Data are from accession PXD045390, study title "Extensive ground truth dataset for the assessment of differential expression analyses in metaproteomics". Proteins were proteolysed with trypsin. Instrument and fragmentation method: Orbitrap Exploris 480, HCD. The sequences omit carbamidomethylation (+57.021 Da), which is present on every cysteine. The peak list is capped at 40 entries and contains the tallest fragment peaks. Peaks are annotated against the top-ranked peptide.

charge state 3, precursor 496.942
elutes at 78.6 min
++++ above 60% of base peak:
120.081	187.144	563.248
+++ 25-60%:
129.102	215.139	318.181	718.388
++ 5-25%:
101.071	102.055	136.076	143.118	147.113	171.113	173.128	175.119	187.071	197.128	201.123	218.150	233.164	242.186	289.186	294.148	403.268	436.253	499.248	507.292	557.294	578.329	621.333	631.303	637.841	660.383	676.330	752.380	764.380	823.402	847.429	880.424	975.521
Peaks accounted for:
175.119	y1 +R
621.333	y5
718.388	y6 +P
847.429	y7 +E
975.521	y8 +K
637.841	y11^2+ +GEL
215.139	b2 +TL
197.128	b2-18
187.144	a2
187.071	internal GE
242.186	internal LK
102.055	imm E
120.081	imm F
Peptide call: TLGELKEPGFLER 99%
Modified residues: none
Monoisotopic mass: 1487.7984 Da
Bond coverage: 6 of 12
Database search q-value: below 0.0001
Observed mass: 1487.804 Da
Residues whose order the peaks leave open: T1-L2, G3-L5, G9-E12
Probable second peptide in the scan: LGFLPGDM[Oxidation]K [z=2] - y1 147.113, b2 171.113, y2 294.148, b3 318.181, y5 563.248, y6 676.330, y7 823.402, y8 880.424